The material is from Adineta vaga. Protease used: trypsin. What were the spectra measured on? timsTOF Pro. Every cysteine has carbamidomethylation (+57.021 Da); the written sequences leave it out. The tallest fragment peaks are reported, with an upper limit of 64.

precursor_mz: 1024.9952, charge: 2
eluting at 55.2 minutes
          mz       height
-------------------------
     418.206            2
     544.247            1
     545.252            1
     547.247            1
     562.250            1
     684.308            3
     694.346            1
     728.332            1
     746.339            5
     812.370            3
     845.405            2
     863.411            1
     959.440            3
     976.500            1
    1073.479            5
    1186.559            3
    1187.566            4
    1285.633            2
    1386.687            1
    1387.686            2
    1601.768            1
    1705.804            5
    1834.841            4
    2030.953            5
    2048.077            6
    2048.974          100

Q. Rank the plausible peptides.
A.
1. TLESMTTVINFQHENER (high, 99%)

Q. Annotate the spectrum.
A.
418.21: y3
547.25: y4
684.31: y5
812.37: y6
959.44: y7
1073.48: y8
1186.56: y9
1285.63: y10
1386.69: y11
1705.80: y14
1834.84: y15
562.25: b5
863.41: b8
976.50: b9
544.25: b5-H2O
746.34: b7-H2O
845.41: b8-H2O
2048.97: prec
1187.57: y9 isotope
1387.69: y11 isotope

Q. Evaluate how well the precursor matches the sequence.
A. The deviation from the calculated m/z of 1024.9889 is +6.1 ppm.

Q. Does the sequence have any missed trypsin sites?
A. Zero.

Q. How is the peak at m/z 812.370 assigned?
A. m/z 812.370 = y6; the last 6 residues (QHENER), charge 1+.

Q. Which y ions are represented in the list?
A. y3, y4, y5, y6, y7, y8, y9, y10, y11, y14 and y15.